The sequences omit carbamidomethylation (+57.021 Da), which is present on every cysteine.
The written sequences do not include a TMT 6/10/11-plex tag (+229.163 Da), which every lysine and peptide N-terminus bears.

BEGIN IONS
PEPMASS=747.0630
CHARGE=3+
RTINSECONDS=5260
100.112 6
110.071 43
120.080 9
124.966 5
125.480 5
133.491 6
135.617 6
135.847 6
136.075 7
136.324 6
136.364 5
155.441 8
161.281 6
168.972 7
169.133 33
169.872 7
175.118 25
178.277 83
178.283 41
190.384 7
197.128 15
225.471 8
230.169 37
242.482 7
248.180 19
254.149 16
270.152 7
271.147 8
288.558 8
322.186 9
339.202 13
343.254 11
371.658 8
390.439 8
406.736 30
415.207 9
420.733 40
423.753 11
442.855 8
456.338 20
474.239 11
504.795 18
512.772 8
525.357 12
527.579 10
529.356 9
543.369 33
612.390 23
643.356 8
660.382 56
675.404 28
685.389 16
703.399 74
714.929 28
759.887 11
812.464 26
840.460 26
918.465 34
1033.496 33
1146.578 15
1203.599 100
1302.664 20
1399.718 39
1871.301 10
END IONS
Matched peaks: 175.118 y1 | 322.186 y2 | 660.382 y5 | 918.465 y7 | 1033.496 y8 | 1146.578 y9 | 1203.599 y10 | 1302.664 y11 | 1399.718 y12 | 343.254 b1 | 456.338 b2 | 543.369 b3 | 703.399 b4 | 840.460 b5 | 420.733 b5^2+ | 643.356 y5-17 | 759.887 y13-18^2+ | 525.357 b3-18 | 685.389 b4-18 | 675.404 a4 | 812.464 a5 | 169.133 int. PV-28 | 197.128 int. PV | 254.149 int. PVG | 339.202 int. PLQ | 110.071 imm H | 120.080 imm F | 230.169 tag ion
Possible identities:
* IISCHPVGIDEEPLQFR [near certain, 99%]
Modified residues: only the fixed ones
Chemical formula: C97[13C]4H160N25[15N]O29S
Mass error: +0.1 ppm
Intensity explained: 64%
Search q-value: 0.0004
Cleavage: one end was not made by the enzyme
Residues whose order the peaks leave open: P13-Q15

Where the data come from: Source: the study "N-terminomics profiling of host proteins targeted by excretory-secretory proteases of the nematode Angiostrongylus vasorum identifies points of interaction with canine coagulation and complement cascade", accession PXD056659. The study covers Canis lupus familiaris and Angiostrongylus vasorum. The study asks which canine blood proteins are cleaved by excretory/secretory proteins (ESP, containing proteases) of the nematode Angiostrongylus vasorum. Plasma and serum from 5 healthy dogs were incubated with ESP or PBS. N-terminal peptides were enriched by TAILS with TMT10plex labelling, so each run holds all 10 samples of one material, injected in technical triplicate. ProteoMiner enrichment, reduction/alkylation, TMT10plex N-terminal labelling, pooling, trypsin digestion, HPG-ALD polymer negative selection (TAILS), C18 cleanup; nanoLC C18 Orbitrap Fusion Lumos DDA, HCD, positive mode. The digestion used trypsin. Data were collected with HCD fragmentation on Orbitrap Fusion Lumos.